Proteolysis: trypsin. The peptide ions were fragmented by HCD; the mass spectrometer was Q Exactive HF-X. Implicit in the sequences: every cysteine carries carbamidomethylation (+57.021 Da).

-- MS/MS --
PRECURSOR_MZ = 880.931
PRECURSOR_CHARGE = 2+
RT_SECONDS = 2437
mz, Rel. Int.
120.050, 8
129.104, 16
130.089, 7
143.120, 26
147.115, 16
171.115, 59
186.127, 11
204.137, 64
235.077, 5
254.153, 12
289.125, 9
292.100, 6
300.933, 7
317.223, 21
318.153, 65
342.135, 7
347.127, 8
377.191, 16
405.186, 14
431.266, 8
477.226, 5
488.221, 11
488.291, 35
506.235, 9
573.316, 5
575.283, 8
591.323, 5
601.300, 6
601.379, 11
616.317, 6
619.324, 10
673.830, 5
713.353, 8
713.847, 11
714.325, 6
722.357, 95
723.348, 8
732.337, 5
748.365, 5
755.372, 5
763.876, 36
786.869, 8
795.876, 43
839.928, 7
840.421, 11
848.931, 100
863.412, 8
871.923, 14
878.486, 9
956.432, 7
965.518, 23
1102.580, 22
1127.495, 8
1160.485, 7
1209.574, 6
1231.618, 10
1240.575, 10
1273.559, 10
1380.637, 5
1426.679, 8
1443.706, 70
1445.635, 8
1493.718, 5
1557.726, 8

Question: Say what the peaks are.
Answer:
129.104 → y1-H2O
130.089 → y1-NH3
143.120 → a2
147.115 → y1
171.115 → b2
186.127 → y2-H2O
204.137 → y2
254.153 → b3-CH4SO
317.223 → y3
318.153 → b3
342.135 → int PDE
431.266 → y4
488.291 → y5
601.379 → y6
616.317 → y11^2+
673.830 → y12^2+
713.353 → y13-H2O^2+
713.847 → y13-NH3^2+
722.357 → y13^2+
732.337 → b7-CH4SO
763.876 → y14-CH4SO^2+
786.869 → y14-H2O^2+
795.876 → y14^2+
848.931 → precursor-CH4SO^2+
871.923 → precursor-H2O^2+
878.486 → y8
965.518 → y9
1102.580 → y10
1160.485 → b10
1209.574 → b11-CH4SO
1231.618 → y11
1273.559 → b11
1380.637 → b13-CH4SO
1426.679 → y13-NH3
1443.706 → y13
1493.718 → b14-CH4SO
1557.726 → b14

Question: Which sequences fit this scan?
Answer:
1. GIM(+15.99)PDEHSNYLGNIGK | very strong